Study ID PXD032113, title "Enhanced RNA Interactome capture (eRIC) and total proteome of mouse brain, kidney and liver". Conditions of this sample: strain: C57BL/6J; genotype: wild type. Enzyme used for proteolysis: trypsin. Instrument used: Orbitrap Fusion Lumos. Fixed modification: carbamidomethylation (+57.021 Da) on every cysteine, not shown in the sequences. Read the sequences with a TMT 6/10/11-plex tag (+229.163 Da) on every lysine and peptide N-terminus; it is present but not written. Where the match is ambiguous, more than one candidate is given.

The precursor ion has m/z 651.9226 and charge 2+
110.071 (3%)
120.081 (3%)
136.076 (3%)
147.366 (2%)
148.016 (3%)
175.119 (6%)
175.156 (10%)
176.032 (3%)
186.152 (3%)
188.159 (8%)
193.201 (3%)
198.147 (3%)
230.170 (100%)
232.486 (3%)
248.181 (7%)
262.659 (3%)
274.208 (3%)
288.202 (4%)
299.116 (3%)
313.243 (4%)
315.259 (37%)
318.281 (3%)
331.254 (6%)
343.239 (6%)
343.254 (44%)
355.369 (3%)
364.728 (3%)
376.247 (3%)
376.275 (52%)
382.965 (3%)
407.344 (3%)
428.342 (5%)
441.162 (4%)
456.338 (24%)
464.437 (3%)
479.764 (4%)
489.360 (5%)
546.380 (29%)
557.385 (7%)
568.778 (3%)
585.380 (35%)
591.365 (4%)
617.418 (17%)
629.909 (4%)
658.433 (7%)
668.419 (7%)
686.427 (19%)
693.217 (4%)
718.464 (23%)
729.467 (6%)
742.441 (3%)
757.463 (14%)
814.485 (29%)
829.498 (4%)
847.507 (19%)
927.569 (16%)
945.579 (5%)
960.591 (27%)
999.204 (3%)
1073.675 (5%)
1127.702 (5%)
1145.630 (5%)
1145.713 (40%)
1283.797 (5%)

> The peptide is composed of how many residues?
It contains 8 residues.

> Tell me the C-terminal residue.
Lysine (K).

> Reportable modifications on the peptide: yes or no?
No, nothing to report.

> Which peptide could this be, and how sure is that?
LLETAGIK
Posterior probability: 0.99

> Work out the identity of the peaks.
230.17 (cleaved tag), 315.26 (a1+), 343.25 (b1+), 376.28 (y1+), 428.34 (a2+), 456.34 (b2+), 489.36 (y2+), 546.38 (y3+), 557.39 (a3+), 585.38 (b3+), 617.42 (y4+), 658.43 (a4+), 668.42 (b4-H2O+), 686.43 (b4+), 718.46 (y5+), 729.47 (a5+), 757.46 (b5+), 814.49 (b6+), 829.50 (y6-H2O+), 847.51 (y6+), 927.57 (b7+), 960.59 (y7+)

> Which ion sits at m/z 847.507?
m/z 847.507 is assigned as y6+, that is, the last 6 residues (ETAGIK), charge 1+.

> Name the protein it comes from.
Collagen alpha-1(VII) chain (Col7a1, Q63870), residues 1939 to 1946.

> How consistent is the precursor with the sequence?
m/z (calc) = 651.9235; error = -1.4 ppm.

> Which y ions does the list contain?
y1, y2, y3, y4, y5, y6 and y7.